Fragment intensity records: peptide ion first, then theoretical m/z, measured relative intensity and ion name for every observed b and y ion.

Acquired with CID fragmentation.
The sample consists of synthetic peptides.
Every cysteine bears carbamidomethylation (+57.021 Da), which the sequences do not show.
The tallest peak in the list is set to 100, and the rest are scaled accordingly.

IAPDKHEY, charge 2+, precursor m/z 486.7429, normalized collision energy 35
182.081;3% (y1)
185.128;6% (b2)
394.682;100% (y6^2+)
396.206;6% (b7^2+)
397.208;3% (b4)
430.201;10% (y7^2+)
448.183;2% (y3)
576.278;3% (y4)
788.357;19% (y6)
791.405;2% (b7)

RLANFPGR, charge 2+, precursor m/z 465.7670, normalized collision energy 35
175.119;36% (y1)
228.140;9% (b4^2+)
232.140;2% (y2)
270.192;6% (b2)
295.656;1% (y5^2+)
329.193;23% (y3)
331.174;2% (y6^2+)
341.230;12% (b3)
387.716;2% (y7^2+)
455.272;24% (b4)
476.262;11% (y4)
590.305;16% (y5)
602.341;100% (b5)
661.342;42% (y6)
699.394;2% (b6)
756.415;52% (b7)
774.426;77% (y7)

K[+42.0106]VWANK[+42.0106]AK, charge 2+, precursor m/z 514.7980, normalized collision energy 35
218.150;1% (y2)
270.181;22% (b2)
388.255;2% (y3)
456.261;11% (b3)
502.298;8% (y4)
527.298;3% (b4)
573.336;18% (y5)
759.415;100% (y6)
811.446;2% (b6)
858.483;3% (y7)
882.483;3% (b7)

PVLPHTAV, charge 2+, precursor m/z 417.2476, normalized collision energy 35
189.123;5% (y2)
197.128;59% (b2)
272.666;12% (b5^2+)
290.171;8% (y3)
310.213;26% (b3)
323.190;66% (b6^2+)
358.708;100% (b7^2+)
427.230;11% (y4)
524.283;43% (y5)
544.324;22% (b5)
637.367;84% (y6)
645.372;4% (b6)
716.409;9% (b7)
736.435;10% (y7)

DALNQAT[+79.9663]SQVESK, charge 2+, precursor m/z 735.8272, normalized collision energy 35
234.145;20% (y2)
300.155;13% (b3)
363.187;39% (y3)
414.198;12% (b4)
429.684;4% (y7^2+)
462.256;29% (y4)
529.232;16% (y9^2+)
542.257;26% (b5)
586.253;76% (y10^2+)
590.314;32% (y5)
613.294;25% (b6)
642.795;65% (y11^2+)
677.346;40% (y6)
678.314;100% (y12^2+)
794.308;4% (b7)
858.360;36% (y7)
881.340;5% (b8)
929.398;39% (y8)
1009.399;12% (b9)
1057.456;5% (y9)
1108.467;26% (b10)
1171.499;34% (y10)
1237.510;24% (b11)
1324.542;6% (b12)

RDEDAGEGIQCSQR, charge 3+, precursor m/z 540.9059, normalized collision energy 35
175.119;7% (y1)
201.093;2% (b3^2+)
272.135;4% (b2)
275.624;4% (y4^2+)
303.178;7% (y2)
339.653;24% (y5^2+)
387.157;9% (b7^2+)
390.210;22% (y3)
396.195;7% (y6^2+)
415.667;24% (b8^2+)
424.706;28% (y7^2+)
472.209;100% (b9^2+)
489.227;9% (y8^2+)
516.205;9% (b4)
517.738;33% (y9^2+)
550.240;43% (y4)
587.242;7% (b5)
610.770;4% (y11^2+)
616.254;17% (b11^2+)
644.263;11% (b6)
659.770;7% (b12^2+)
675.291;4% (y12^2+)
678.299;93% (y5)
723.799;24% (b13^2+)
732.805;26% (y13^2+)
773.306;22% (b7)
830.328;43% (b8)
848.404;9% (y7)
943.412;13% (b9)